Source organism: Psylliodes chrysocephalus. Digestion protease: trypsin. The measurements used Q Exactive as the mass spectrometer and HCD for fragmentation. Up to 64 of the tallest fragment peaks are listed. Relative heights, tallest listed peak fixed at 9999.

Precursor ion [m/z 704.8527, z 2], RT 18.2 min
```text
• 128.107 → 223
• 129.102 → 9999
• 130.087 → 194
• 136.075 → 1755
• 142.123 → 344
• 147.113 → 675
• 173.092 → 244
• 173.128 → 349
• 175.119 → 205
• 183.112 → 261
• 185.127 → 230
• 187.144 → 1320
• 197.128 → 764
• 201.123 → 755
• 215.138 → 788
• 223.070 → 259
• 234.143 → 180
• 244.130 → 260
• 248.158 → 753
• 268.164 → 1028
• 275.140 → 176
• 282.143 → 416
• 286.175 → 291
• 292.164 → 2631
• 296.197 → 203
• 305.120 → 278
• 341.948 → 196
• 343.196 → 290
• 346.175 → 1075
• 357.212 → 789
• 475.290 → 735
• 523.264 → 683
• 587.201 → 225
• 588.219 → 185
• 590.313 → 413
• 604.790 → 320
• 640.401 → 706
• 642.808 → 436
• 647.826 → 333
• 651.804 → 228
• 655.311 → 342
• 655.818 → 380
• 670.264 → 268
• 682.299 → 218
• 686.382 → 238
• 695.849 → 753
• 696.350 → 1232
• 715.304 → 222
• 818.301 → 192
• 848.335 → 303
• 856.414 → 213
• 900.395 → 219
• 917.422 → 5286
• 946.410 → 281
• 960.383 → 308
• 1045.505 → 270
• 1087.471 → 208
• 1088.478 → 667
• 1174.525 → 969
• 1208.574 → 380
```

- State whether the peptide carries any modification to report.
  No modification to report.

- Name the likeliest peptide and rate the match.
    VTYKPDDDNLTK, probability 0.99

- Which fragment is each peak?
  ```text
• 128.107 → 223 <unknown>
• 129.102 → 9999 <y1-H2O>
• 130.087 → 194 <y1-NH3>
• 136.075 → 1755 <immonium Y>
• 142.123 → 344 <unknown>
• 147.113 → 675 <y1>
• 173.092 → 244 <unknown>
• 173.128 → 349 <a2>
• 175.119 → 205 <unknown>
• 183.112 → 261 <b2-H2O>
• 185.127 → 230 <unknown>
• 187.144 → 1320 <unknown>
• 197.128 → 764 <unknown>
• 201.123 → 755 <b2>
• 215.138 → 788 <unknown>
• 223.070 → 259 <unknown>
• 234.143 → 180 <unknown>
• 244.130 → 260 <unknown>
• 248.158 → 753 <y2>
• 268.164 → 1028 <unknown>
• 275.140 → 176 <unknown>
• 282.143 → 416 <unknown>
• 286.175 → 291 <unknown>
• 292.164 → 2631 <unknown>
• 296.197 → 203 <unknown>
• 305.120 → 278 <unknown>
• 341.948 → 196 <unknown>
• 343.196 → 290 <unknown>
• 346.175 → 1075 <b3-H2O>
• 357.212 → 789 <unknown>
• 475.290 → 735 <y4>
• 523.264 → 683 <y9^2>
• 587.201 → 225 <unknown>
• 588.219 → 185 <unknown>
• 590.313 → 413 <y5>
• 604.790 → 320 <y10^2>
• 640.401 → 706 <unknown>
• 642.808 → 436 <unknown>
• 647.826 → 333 <unknown>
• 651.804 → 228 <unknown>
• 655.311 → 342 <y11^2>
• 655.818 → 380 <y11^2 isotope>
• 670.264 → 268 <internal PDDDNL>
• 682.299 → 218 <unknown>
• 686.382 → 238 <unknown>
• 695.849 → 753 <precursor-H2O^2>
• 696.350 → 1232 <precursor-NH3^2>
• 715.304 → 222 <unknown>
• 818.301 → 192 <unknown>
• 848.335 → 303 <unknown>
• 856.414 → 213 <unknown>
• 900.395 → 219 <y8-NH3>
• 917.422 → 5286 <y8>
• 946.410 → 281 <unknown>
• 960.383 → 308 <unknown>
• 1045.505 → 270 <y9>
• 1087.471 → 208 <unknown>
• 1088.478 → 667 <unknown>
• 1174.525 → 969 <unknown>
• 1208.574 → 380 <y10>
```

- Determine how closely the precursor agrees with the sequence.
  We calculate m/z 704.8514, so the error is +1.9 ppm.

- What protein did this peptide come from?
  Uncharacterized protein (PSYICH_LOCUS12260, A0A9P0GKL5), residues 197 to 208.